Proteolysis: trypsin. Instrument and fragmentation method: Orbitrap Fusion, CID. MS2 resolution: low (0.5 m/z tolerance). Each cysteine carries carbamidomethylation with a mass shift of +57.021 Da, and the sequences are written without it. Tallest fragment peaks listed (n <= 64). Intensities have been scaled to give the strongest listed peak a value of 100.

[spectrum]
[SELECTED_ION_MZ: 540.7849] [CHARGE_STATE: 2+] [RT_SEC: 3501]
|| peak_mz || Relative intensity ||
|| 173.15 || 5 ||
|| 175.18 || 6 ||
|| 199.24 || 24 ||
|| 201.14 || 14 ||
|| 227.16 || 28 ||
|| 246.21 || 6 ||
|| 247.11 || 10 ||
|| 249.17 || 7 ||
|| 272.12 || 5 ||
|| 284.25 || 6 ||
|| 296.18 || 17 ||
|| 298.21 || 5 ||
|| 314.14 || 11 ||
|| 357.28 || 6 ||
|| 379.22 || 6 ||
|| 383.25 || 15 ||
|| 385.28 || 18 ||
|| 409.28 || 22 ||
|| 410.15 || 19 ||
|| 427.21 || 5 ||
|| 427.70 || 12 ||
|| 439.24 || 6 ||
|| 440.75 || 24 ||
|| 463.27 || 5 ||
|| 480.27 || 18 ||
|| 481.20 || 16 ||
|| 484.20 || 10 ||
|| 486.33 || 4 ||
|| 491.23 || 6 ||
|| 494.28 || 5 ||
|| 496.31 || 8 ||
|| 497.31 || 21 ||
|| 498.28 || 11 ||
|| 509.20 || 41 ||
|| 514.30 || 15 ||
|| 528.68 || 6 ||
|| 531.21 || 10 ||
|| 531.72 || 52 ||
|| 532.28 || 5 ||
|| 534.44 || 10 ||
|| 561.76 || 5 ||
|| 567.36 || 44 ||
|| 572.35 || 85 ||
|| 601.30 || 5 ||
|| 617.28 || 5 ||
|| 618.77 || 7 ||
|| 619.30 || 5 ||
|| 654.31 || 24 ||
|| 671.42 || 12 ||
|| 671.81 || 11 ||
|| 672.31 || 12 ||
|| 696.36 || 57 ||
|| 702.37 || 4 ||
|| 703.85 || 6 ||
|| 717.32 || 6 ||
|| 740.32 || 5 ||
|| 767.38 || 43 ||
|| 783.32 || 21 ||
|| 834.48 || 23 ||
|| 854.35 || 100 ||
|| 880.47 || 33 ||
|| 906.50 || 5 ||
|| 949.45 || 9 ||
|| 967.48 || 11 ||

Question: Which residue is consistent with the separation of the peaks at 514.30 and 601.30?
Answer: Taking the difference yields 87.00, in agreement with serine (S), residue mass 87.03.

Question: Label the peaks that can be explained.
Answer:
y1	175.18
y2	246.21
y3	409.28
y4	480.27
y5	567.36
y5^2	284.25
y6	696.36
y7	767.38
y8	880.47
y8^2	440.75
y9	967.48
y9^2	484.20
b2	201.14
b3	314.14
b4	385.28
b5	514.30
b6	601.30
b7	672.31
b9	906.50
y4-NH3	463.27
y9-H2O	949.45
b3-H2O	296.18
b5-H2O	496.31
b7-H2O	654.31
a2	173.15
a4	357.28
a5	486.33
precursor-H2O^2	531.72

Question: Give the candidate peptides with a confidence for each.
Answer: {"LSLAESAYAR": "99%"}